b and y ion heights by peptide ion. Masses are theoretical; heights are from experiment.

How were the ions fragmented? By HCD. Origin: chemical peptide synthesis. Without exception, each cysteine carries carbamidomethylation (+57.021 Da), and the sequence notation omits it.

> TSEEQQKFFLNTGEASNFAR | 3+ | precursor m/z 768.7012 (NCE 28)
175.119 8 y(1)
189.087 16 b(2)
246.156 7 y(2)
318.130 8 b(3)
393.224 4 y(3)
447.172 10 b(4)
476.728 7 y(9)++
489.730 5 b(8)++
507.267 13 y(4)
533.749 2 y(10)++
563.264 6 b(9)++
575.231 8 b(5)
594.299 45 y(5)
619.806 4 b(10)++
665.337 70 y(6)
676.828 7 b(11)++
703.289 12 b(6)
727.352 9 b(12)++
737.360 2 y(13)++
755.862 2 b(13)++
794.379 34 y(7)
801.407 10 y(14)++
831.384 7 b(7)
851.401 100 y(8)
865.436 6 y(15)++
929.466 2 y(16)++
952.448 43 y(9)
978.453 19 b(8)
993.987 8 y(17)++
1058.508 5 y(18)++
1066.491 43 y(10)
1125.521 26 b(9)
1179.575 10 y(11)
1238.605 15 b(10)
1326.644 4 y(12)
1352.648 2 b(11)
1473.712 4 y(13)

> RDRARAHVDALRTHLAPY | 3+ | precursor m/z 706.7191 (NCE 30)
182.081 22 y(1)
272.135 46 b(2)
279.134 100 y(2)
328.191 6 b(5)++
350.171 9 y(3)
363.710 4 b(6)++
481.773 8 b(8)++
539.287 45 b(9)++
631.347 5 b(11)++
845.960 10 y(15)++
920.512 8 b(16)++
924.011 43 y(16)++
981.524 6 y(17)++
1041.584 51 y(9)

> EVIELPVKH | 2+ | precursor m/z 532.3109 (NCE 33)
156.077 63 y(1)
229.118 52 b(2)
240.650 3 y(4)++
284.172 27 y(2)
297.192 5 y(5)++
342.202 11 b(3)
361.713 3 y(6)++
383.240 4 y(3)
418.255 24 y(7)++
467.790 5 y(8)++
471.245 12 b(4)
480.293 100 y(4)
584.329 1 b(5)
593.377 49 y(5)
722.420 43 y(6)
835.504 43 y(7)
934.572 1 y(8)

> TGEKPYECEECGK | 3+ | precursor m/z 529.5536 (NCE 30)
147.113 34 y(1)
159.076 42 b(2)
204.134 34 y(2)
288.119 12 b(3)
364.165 28 y(3)
391.644 26 y(6)++
403.190 21 b(7)++
493.208 55 y(4)
586.223 21 y(9)++
622.250 64 y(5)
650.271 45 y(10)++
676.330 39 b(6)
714.792 36 y(11)++
743.303 100 y(12)++
782.281 78 y(6)
805.373 25 b(7)
911.323 17 y(7)
1171.439 60 y(9)

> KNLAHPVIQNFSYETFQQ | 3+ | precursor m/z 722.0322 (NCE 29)
147.076 100 y(1)
243.145 1 b(2)
275.135 34 y(2)
380.727 7 b(7)++
422.203 6 y(3)
427.266 6 b(4)
437.269 5 b(8)++
501.298 7 b(9)++
523.251 3 y(4)
558.320 17 b(10)++
564.325 40 b(5)
631.854 19 b(11)++
661.378 5 b(6)
675.370 33 b(12)++
756.902 18 b(13)++
760.446 10 b(7)
821.423 29 b(14)++
871.947 31 b(15)++
873.531 10 b(8)
945.481 14 b(16)++
1009.510 8 b(17)++
1115.632 5 b(10)
1262.700 6 b(11)
1349.732 4 b(12)

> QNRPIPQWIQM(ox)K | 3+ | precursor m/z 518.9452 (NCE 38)
147.113 33 y(1)
200.109 7 b(3)++
243.109 2 b(2)
248.635 8 b(4)++
294.148 45 y(2)
305.177 8 b(5)++
353.703 9 b(6)++
361.189 2 y(5)++
399.210 42 b(3)
417.733 1 b(7)++
422.207 18 y(3)
473.744 8 y(7)++
496.263 20 b(4)
510.772 2 b(8)++
535.291 40 y(4)
567.314 1 b(9)++
609.347 100 b(5)
631.344 3 b(10)++
706.399 8 b(6)
721.370 30 y(5)
834.458 30 b(7)
849.429 5 y(6)
946.482 6 y(7)
1020.537 4 b(8)
1133.621 1 b(9)

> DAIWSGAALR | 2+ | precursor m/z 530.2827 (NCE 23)
175.119 2 y(1)
187.071 14 b(2)
288.203 2 y(2)
300.155 37 b(3)
359.240 3 y(3)
380.709 11 y(7)++
430.277 3 y(4)
437.251 21 y(8)++
472.769 1 y(9)++
486.235 12 b(4)
487.299 24 y(5)
573.267 7 b(5)
574.331 57 y(6)
630.288 1 b(6)
701.325 1 b(7)
760.410 100 y(7)
772.362 1 b(8)
873.494 5 y(8)
885.446 1 b(9)

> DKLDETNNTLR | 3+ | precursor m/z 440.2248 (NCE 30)
175.119 61 y(1)
195.129 3 y(3)++
244.129 29 b(2)
288.203 54 y(2)
357.213 26 b(3)
389.251 63 y(3)
472.240 48 b(4)
503.294 100 y(4)
601.283 49 b(5)
617.337 50 y(5)
702.330 18 b(6)
718.384 5 y(6)
816.373 9 b(7)